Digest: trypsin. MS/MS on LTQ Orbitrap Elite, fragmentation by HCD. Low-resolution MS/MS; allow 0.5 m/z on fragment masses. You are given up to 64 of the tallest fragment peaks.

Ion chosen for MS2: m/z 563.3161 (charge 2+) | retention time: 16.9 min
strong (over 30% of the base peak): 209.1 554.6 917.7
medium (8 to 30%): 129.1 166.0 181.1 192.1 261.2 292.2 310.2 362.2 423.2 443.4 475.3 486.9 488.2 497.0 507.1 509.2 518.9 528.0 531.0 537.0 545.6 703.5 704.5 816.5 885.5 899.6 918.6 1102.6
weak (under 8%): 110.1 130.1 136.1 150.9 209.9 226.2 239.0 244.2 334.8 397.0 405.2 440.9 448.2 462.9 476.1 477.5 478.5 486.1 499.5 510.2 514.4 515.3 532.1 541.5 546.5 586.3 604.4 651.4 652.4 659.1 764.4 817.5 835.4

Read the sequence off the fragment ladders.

For precursor m/z 563.3161 and charge 2+: neutral mass 1124.618 Da.

The y ions, taken from the C-terminus, build up from water plus a proton (19.018):
y2 261.2: +242.2 = possibly E + L/I, or K/Q + N (order not shown)
y3 362.2: +101.0 = T
y4 475.3: +113.1 = L/I
y5 604.4: +129.1 = E
y6 703.5: +99.1 = V
y7 816.5: +113.0 = L/I
y8 917.7: +101.2 = T
Last y -> MH+ (whole peptide): 207.9 = possibly A + H (order not shown)

From the N-terminus, the b series, with one proton (1.007) as its origin:
b2 209.1: +208.1 = possibly A + H (order not shown)
b3 310.2: +101.1 = T
b4 423.2: +113.0 = L/I
b6 651.4: +228.2 = possibly D + L/I, or E + V, or M + P, or N + N (order not shown)
b7 764.4: +113.0 = L/I
Step from the final b ion to the whole peptide (MH+ - H2O): 343.2 = an unread stretch

Together the steps give (208.1 Da)TLVELT(242.2 Da), with each open stretch written as its mass. Leu and Ile weigh the same, so both are written L.

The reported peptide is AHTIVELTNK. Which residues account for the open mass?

- AH: calculated 208.096, observed 208.1
- NK: calculated 242.138, observed 242.2
The peptide's calculated mass is 1124.619 Da.

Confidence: 0.99
Peak labels: {"H immonium": 110.1, "y1-H2O": 129.1, "a2": 181.1, "b2": 209.1, "y2-NH3": 244.2, "y2": 261.2, "b3-H2O": 292.2, "b3": 310.2, "y3": 362.2, "b4-H2O": 405.2, "b4": 423.2, "y4": 475.3, "y9-H2O 2+": 518.9, "y9 2+": 528.0, "prec-H2O 2+": 554.6, "y5-H2O": 586.3, "y5": 604.4, "b6": 651.4, "y6": 703.5, "y6 isotope": 704.5, "b7": 764.4, "y7": 816.5, "y7 isotope": 817.5, "y8-H2O": 899.6, "y8": 917.7, "y8 isotope": 918.6}